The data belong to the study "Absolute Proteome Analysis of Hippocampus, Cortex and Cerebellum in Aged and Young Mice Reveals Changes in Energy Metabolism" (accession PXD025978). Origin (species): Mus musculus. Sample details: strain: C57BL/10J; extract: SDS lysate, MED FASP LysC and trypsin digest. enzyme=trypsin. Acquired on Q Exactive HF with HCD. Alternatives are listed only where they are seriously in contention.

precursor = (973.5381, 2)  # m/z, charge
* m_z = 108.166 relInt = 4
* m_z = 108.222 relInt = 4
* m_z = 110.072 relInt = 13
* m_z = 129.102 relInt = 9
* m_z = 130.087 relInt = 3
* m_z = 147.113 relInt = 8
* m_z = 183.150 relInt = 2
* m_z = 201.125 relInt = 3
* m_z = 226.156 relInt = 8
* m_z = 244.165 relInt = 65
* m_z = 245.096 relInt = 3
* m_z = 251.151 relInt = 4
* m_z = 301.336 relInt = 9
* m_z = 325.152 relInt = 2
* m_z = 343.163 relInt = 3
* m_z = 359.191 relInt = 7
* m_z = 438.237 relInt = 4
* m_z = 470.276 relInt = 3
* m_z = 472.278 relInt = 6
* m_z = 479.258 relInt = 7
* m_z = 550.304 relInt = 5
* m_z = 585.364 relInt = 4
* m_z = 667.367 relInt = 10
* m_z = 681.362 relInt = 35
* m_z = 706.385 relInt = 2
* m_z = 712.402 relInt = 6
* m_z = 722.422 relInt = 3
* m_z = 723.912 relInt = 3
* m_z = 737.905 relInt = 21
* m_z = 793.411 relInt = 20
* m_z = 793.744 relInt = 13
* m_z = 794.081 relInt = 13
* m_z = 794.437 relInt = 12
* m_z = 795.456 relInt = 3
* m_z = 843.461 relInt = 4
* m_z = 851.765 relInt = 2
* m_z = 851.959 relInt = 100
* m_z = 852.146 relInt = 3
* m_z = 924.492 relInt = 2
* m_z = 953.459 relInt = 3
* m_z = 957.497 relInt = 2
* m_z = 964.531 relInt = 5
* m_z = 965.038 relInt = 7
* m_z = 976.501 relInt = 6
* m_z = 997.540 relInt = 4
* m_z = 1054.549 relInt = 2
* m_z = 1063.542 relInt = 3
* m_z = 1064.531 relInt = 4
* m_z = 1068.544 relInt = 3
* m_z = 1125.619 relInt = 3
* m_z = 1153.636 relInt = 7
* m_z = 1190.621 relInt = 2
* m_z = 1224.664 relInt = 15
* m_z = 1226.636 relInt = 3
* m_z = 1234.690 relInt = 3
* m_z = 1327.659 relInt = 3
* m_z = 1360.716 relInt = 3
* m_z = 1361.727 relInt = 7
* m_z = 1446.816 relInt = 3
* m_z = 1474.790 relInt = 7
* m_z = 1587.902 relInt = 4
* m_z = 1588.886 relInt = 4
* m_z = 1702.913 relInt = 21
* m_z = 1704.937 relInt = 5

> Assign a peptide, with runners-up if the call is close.
  ALERLEGVEGVAHIIDPK: confident, 99%

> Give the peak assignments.
851.959 b16++; 244.165 y2; 681.362 b13++; 1702.913 b16; 737.905 b14++; 1224.664 b12; 110.072 immonium H; 794.437 b15++; 129.102 y1-H2O; 226.156 y2-H2O; 147.113 y1; 1361.727 b13; 1153.636 b11; 965.038 prec-NH3++; 359.191 y3; 1474.790 b14; 472.278 y4; 712.402 b6; 964.531 prec-H2O++; 1587.902 b15; 251.151 int(HI); 997.540 b9; 585.364 y5; 843.461 b16-NH3++; 722.422 y6; 343.163 int(GVEG); 130.087 y1-NH3; 1446.816 a14; 470.276 b4; 1234.690 y12; 1054.549 b10

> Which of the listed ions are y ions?
y1, y2, y3, y4, y5, y6 and y12.

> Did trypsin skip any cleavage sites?
No cut occurred after R4, so the count is 1.